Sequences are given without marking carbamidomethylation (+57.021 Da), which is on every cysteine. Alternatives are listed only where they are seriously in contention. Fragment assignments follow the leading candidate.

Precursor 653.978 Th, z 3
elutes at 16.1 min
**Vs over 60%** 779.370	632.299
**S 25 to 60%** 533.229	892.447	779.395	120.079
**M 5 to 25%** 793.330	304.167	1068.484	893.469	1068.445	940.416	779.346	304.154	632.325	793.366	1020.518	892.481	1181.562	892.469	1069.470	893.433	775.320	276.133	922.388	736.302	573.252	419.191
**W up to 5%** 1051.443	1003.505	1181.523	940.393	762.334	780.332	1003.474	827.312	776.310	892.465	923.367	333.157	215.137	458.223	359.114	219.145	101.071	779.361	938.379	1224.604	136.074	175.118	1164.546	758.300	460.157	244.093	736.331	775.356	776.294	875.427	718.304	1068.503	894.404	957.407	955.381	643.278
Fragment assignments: y1 (175.118); y2 (304.167); y3 (419.191); y4 (533.229); y5 (632.299); y6 (779.370); y7 (892.447); y8 (1020.518); y10 (1224.604); b2 (215.137); b4 (458.223); b5 (573.252); b6 (736.302); b7 (793.330); b8 (940.416); b9 (1068.445); b10 (1181.562); y6-NH3 (762.334); y7-NH3 (875.427); y8-NH3 (1003.474); b6-H2O (718.304); b7-H2O (775.320); b7-NH3 (776.310); b8-H2O (922.388); b8-NH3 (923.367); b9-NH3 (1051.443); int(NE) (244.093); int(FQ) (276.133); int(GFQ) (333.157); Imm-Q (101.071); Imm-F (120.079); Imm-Y (136.074)
Proposed peptides: {"ITNEDYGFQIFVNDER": 0.99}
Modified residues: none | Bonds covered: 13 of 15 | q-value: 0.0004

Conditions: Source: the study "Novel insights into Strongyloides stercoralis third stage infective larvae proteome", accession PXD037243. Species of origin: Strongyloides stercoralis. Enzyme: trypsin. Measurements were performed with TripleTOF 5600 as the instrument.